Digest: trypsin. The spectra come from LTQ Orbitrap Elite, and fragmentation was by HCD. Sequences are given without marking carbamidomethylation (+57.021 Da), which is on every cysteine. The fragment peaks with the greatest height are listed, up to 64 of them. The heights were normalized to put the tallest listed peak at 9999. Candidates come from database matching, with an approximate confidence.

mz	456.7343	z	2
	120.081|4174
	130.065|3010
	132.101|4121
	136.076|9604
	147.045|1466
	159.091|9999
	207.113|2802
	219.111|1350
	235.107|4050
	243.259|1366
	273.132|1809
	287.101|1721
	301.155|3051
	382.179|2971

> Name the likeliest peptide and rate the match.
YAFVNWI
Match confidence: high

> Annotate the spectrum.
immonium W 159.091; immonium Y 136.076; immonium F 120.081; y1 132.101; b2 235.107; b3 382.179; a2 207.113; internal-AF 219.111

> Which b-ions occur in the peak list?
b2 and b3.

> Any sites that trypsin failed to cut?
There are none.

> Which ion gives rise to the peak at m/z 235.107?
The annotation at m/z 235.107 is b2, which stands for the first 2 residues (YA), charge 1+.